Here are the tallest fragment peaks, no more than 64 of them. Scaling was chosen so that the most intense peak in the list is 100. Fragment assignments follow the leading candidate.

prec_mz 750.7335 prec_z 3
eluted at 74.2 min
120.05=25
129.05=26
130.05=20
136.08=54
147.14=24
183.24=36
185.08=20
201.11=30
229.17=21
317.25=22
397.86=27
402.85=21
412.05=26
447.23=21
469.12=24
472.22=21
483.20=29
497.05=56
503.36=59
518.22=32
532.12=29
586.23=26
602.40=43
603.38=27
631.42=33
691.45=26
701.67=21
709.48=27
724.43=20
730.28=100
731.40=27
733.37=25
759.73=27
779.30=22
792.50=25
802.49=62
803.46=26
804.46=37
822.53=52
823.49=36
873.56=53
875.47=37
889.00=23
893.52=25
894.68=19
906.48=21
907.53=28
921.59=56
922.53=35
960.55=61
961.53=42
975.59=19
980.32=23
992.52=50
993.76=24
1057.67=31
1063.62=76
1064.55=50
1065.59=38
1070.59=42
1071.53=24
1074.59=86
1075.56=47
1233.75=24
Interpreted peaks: y1 (147.14); y3 (317.25); y4 (503.36); y5 (602.40); y7 (802.49); y8 (873.56); y9 (960.55); y10 (1074.59); b6 (709.48); b7 (822.53); b7++ (412.05); b8 (921.59); b9 (992.52); b9++ (497.05); b10 (1063.62); b6-H2O (691.45); b7-H2O (804.46); b9-NH3 (975.59); a8 (893.52); y7 M+1 (803.46); b8 M+1 (922.53); y9 M+1 (961.53); b10 M+1 (1064.55); y10 M+1 (1075.56)
Potential peptides: {"ETLNHNIVAAINSAAEVWGIK": "99%"}
Mods: none; Chemical formula: C100H160N28O31; Monoisotopic mass: 2249.1804 Da; Precursor mass error: -0.8 ppm; Source protein: Band 7 domain-containing protein (A0A913XID7); Precursor neutral mass: 2249.179 Da

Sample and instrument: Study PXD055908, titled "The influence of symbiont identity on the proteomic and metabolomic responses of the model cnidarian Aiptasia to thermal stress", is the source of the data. Organism of origin: Exaiptasia diaphana. The protease here was trypsin. How were the spectra acquired? On Orbitrap Fusion Lumos, using HCD. The fragment scans are low resolution (about ±0.5 m/z).